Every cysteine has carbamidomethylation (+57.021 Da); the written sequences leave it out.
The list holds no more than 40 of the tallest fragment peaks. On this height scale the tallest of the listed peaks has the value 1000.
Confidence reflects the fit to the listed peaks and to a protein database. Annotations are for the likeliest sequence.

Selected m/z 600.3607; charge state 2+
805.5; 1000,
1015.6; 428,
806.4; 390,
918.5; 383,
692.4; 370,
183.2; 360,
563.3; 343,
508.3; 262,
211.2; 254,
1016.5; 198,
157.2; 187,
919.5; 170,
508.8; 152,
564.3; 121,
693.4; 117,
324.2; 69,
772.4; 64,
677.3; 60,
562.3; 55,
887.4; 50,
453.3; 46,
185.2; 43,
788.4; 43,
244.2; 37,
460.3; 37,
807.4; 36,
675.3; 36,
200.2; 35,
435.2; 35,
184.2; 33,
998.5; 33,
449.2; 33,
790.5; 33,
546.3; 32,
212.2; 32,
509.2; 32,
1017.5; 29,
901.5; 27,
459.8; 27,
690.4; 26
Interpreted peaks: 157.2 = a2 | 185.2 = b2 | 244.2 = y2 | 459.8 = y7(2+) | 508.3 = b5 | 508.8 = y8(2+) | 546.3 = y4-17 | 563.3 = y4 | 564.3 = y4+i | 675.3 = y5-17 | 692.4 = y5 | 693.4 = y5+i | 772.4 = a7 | 788.4 = y6-17 | 805.5 = y6 | 806.4 = y6+i | 901.5 = y7-17 | 918.5 = y7 | 919.5 = y7+i | 998.5 = y8-17 | 1015.6 = y8 | 1016.5 = y8+i
Match: AIPLLEYRPK (firm)
PTMs: none; Elemental formula: C57H94N14O14; Calculated monoisotopic mass: 1198.7074 Da; Precursor error: -0.5 ppm; Intensity explained: 78%; Bonds covered: 6 of 9; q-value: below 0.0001; Source protein: Phycobilisome linker polypeptide (Tery_3909, Q10XT2); Organism: Trichodesmium erythraeum; Measured neutral mass: 1198.707 Da; Order not fixed by the main ion series: A1-I2, Y7-R8, P9-K10

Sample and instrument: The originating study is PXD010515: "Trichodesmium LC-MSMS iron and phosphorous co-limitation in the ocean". Species of origin: Trichodesmium erythraeum IMS101. Sample conditions: strain: IMS101. Enzyme: trypsin. The mass spectrometer used for acquisition was Orbitrap Fusion. Fragments were measured at unit resolution, so match them within 0.5 m/z.